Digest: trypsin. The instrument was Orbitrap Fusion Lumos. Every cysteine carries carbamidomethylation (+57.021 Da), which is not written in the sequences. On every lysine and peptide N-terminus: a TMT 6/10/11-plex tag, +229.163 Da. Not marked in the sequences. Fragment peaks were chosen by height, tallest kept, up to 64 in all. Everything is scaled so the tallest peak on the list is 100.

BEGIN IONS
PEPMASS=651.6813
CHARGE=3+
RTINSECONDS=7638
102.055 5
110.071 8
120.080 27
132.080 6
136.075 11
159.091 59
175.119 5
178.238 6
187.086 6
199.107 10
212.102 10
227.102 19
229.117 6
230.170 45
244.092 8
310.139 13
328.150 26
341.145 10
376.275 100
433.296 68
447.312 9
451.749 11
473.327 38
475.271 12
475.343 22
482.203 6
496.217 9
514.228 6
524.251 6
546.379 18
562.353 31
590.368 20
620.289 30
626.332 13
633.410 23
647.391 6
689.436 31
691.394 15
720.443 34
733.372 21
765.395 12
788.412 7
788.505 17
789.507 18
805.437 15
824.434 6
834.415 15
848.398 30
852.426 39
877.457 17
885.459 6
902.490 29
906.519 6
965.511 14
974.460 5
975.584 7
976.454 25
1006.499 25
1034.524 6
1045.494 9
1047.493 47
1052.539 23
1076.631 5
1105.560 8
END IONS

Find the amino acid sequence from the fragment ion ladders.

Precursor m/z 651.6813 at 3+ works out to 1952.022 Da neutral mass.

y ladder as read from the C-terminus, with water plus a proton (19.018) as the base:
y1 376.275: +357.257 = K(+229.16)
y2 433.296: +57.021 = G
y3 546.379: +113.083 = L/I
y4 633.410: +87.031 = S
y5 720.443: +87.033 = S
y6 906.519: +186.076 = W
The gap from the last y ion to the whole peptide (MH+) is 1046.51, which corresponds to a stretch that the mass alone does not identify

b-ion ladder, read starting at the N-terminus, from a single proton (1.007):
b(n) 620.289: +619.282 = a stretch that the mass alone does not identify
b(n) 733.372: +113.083 = L/I
b(n) 848.398: +115.026 = D
b(n) 976.454: +128.056 = Q
b(n) 1047.493: +71.039 = A

Sequence with mass gaps: [619.282 Da]LDQAWSSLGK. I and L are not distinguished.

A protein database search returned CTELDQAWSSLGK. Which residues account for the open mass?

- (tmt)-C(cam)TE: calculated 619.284, observed 619.282
The peptide's calculated mass is 1952.008 Da.

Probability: 0.90
Assignments: [(376.275, "y1+"), (433.296, "y2+"), (159.091, "imm. W"), (1047.493, "b7+"), (230.170, "whole tag"), (720.443, "y5+"), (848.398, "b5+"), (620.289, "b3+"), (976.454, "b6+"), (633.410, "y4+"), (733.372, "b4+"), (546.379, "y3+"), (906.519, "y6+"), (102.055, "imm. E")]